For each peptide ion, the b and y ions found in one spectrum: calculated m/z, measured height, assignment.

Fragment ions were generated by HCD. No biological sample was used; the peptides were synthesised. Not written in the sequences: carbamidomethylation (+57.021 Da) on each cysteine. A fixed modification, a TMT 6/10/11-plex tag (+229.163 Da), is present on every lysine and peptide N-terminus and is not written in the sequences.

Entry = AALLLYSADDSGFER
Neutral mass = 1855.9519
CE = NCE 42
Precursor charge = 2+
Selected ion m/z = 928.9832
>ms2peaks
(175.12,50.0%) = y1
(301.21,67.0%) = b1
(304.16,5.0%) = y2
(372.24,100.0%) = b2
(451.23,3.0%) = y3
(485.33,77.0%) = b3
(508.25,6.0%) = y4
(595.28,63.0%) = y5
(598.41,47.0%) = b4
(710.31,21.0%) = y6
(711.50,19.0%) = b5
(825.34,2.0%) = y7
(874.56,3.0%) = b6
(896.37,2.0%) = y8
(961.59,1.0%) = b7
(983.41,3.0%) = y9
(1146.47,4.0%) = y10
(1259.55,3.0%) = y11
(1372.64,2.0%) = y12

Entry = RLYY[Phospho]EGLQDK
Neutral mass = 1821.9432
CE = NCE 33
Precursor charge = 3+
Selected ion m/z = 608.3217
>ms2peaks
(193.64,15.0%) = b1++
(246.15,3.0%) = y2++
(250.18,7.0%) = b2++
(310.18,18.0%) = y3++
(331.71,25.0%) = b3++
(366.73,4.0%) = y4++
(376.28,94.0%) = y1
(386.27,10.0%) = b1
(453.23,25.0%) = b4++
(491.30,100.0%) = y2
(499.36,5.0%) = b2
(517.75,41.0%) = b5++
(546.26,57.0%) = b6++
(602.80,53.0%) = b7++
(619.36,96.0%) = y3
(662.42,3.0%) = b3
(666.83,35.0%) = b8++
(724.34,34.0%) = b9++
(732.45,10.0%) = y4
(789.47,24.0%) = y5
(918.51,5.0%) = y6
(1034.49,5.0%) = b5
(1091.51,11.0%) = b6
(1161.54,2.0%) = y7
(1204.60,9.0%) = b7
(1324.60,3.0%) = y8

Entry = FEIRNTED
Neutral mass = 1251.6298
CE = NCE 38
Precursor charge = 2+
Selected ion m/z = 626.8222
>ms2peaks
(134.04,6.2%) = y1
(263.09,6.2%) = y2
(377.24,31.2%) = b1
(388.24,43.8%) = b4++
(445.26,18.8%) = b5++
(495.78,12.5%) = b6++
(506.28,100.0%) = b2
(560.30,62.5%) = b7++
(619.37,50.0%) = b3
(634.28,6.2%) = y5
(747.36,62.5%) = y6
(876.41,18.8%) = y7

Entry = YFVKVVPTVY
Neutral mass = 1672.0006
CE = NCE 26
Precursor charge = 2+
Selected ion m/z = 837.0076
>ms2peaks
(281.15,2.0%) = y2
(393.23,3.0%) = b1
(479.25,21.0%) = y4
(540.30,2.0%) = b2
(548.35,13.0%) = b5++
(578.32,2.0%) = y5
(597.89,100.0%) = b6++
(639.37,3.0%) = b3
(646.41,2.0%) = b7++
(696.94,21.0%) = b8++
(746.47,44.0%) = b9++
(996.63,2.0%) = b4
(1034.64,2.0%) = y7
(1095.70,6.0%) = b5
(1133.71,1.0%) = y8
(1194.77,25.0%) = b6
(1280.78,2.0%) = y9

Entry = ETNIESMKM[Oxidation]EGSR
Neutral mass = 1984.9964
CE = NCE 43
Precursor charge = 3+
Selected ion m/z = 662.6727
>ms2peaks
(175.12,81.0%) = y1
(262.15,9.0%) = y2
(319.17,67.0%) = y3
(359.21,64.0%) = b1
(448.22,22.0%) = y4
(460.26,33.0%) = b2
(574.30,100.0%) = b3
(687.39,40.0%) = b4
(696.38,15.0%) = b8++
(816.43,31.0%) = b5
(903.46,18.0%) = b6
(906.45,2.0%) = b12++
(1034.50,8.0%) = b7

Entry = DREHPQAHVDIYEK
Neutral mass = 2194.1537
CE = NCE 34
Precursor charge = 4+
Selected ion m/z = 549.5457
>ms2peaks
(315.67,1.0%) = b3++
(334.69,2.0%) = y3++
(345.20,1.0%) = b1
(376.28,20.0%) = y1
(384.20,2.0%) = b4++
(400.87,14.0%) = b8+++
(433.90,2.0%) = b9+++
(472.24,100.0%) = b10+++
(496.76,8.0%) = b6++
(505.32,33.0%) = y2
(509.93,7.0%) = b11+++
(532.28,23.0%) = b7++
(600.81,27.0%) = b8++
(607.30,1.0%) = b13+++
(650.34,4.0%) = b9++
(668.38,27.0%) = y3
(707.85,32.0%) = b10++
(764.40,5.0%) = b11++
(767.40,2.0%) = b4
(781.47,7.0%) = y4
(896.49,8.0%) = y5

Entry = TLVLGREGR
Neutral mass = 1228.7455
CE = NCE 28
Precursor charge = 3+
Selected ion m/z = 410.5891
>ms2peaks
(175.12,15.0%) = y1
(232.14,56.0%) = y2
(259.15,3.0%) = y4++
(287.66,6.0%) = y5++
(331.22,12.0%) = b1
(344.20,7.0%) = y6++
(361.18,22.0%) = y3
(393.73,10.0%) = y7++
(435.29,32.0%) = b6++
(444.30,100.0%) = b2
(450.27,18.0%) = y8++
(499.81,44.0%) = b7++
(528.32,15.0%) = b8++
(543.37,93.0%) = b3
(574.31,5.0%) = y5
(656.45,5.0%) = b4
(687.39,3.0%) = y6
(713.48,3.0%) = b5

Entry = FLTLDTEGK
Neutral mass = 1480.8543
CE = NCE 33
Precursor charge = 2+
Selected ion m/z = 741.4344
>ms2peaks
(376.28,16.0%) = y1
(377.24,100.0%) = b1
(433.30,74.0%) = y2
(490.32,65.0%) = b2
(562.34,17.0%) = y3
(591.37,42.0%) = b3
(663.39,88.0%) = y4
(704.45,20.0%) = b4
(778.41,34.0%) = y5
(819.48,56.0%) = b5
(891.50,19.0%) = y6
(920.53,6.0%) = b6
(992.55,29.0%) = y7
(1049.57,13.0%) = b7
(1105.63,26.0%) = y8